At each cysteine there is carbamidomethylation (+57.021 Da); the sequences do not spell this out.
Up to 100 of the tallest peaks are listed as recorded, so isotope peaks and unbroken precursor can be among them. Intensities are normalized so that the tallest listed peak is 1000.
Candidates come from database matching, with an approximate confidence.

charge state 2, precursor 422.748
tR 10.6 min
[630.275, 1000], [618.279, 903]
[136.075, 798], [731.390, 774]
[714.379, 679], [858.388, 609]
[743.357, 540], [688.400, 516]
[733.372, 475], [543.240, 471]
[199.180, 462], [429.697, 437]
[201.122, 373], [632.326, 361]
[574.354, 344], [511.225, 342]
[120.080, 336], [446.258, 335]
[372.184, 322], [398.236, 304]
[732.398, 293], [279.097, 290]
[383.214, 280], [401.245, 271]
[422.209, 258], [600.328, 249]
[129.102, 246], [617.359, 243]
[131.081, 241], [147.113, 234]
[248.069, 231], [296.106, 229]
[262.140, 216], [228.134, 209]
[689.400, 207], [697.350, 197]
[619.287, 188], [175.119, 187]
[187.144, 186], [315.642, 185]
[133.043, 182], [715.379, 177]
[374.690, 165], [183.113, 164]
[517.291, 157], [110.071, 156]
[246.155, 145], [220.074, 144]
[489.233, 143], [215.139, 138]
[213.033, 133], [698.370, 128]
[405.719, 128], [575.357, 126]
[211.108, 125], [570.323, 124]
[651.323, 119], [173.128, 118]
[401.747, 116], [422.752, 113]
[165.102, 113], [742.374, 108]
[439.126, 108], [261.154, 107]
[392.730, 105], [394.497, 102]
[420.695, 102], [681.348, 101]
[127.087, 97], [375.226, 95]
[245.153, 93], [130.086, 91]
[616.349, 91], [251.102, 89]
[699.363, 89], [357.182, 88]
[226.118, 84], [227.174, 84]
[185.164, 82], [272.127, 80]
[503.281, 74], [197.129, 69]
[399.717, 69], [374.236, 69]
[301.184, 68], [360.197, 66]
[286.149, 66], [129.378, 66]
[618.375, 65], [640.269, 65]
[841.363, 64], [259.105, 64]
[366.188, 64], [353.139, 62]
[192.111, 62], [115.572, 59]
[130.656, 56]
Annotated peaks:
| m/z | ion |
|---|---|
| 129.102 | y1-H2O+ |
| 130.086 | y1-NH3+ |
| 147.113 | y1+ |
| 211.108 | b2-NH3+ |
| 228.134 | b2+ |
| 262.140 | y2+ |
| 375.226 | y3+ |
| 446.258 | y4+ |
| 600.328 | y5-NH3+ |
| 617.359 | y5+ |
| 681.348 | b6-NH3+ |
| 698.370 | b6+ |
| 714.379 | y6-NH3+ |
| 715.379 | y6-NH3+ 13C |
| 731.390 | y6+ |
| 732.398 | y6+ 13C |
Best hit: INK(+43.01)ALDK, good
Mods: carbamylation on K3
Molecular formula: C36H65N11O12
Calculated mass: 843.4814 Da
Bonds covered: 6 of 6
Taxon: Homo sapiens
Observed mass: 843.481 Da
Residues the ladder does not order: none

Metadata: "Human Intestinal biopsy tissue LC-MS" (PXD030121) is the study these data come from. This sample is of Homo sapiens origin. Digestion: trypsin. Instrument: Orbitrap Exploris 480; fragmentation: HCD.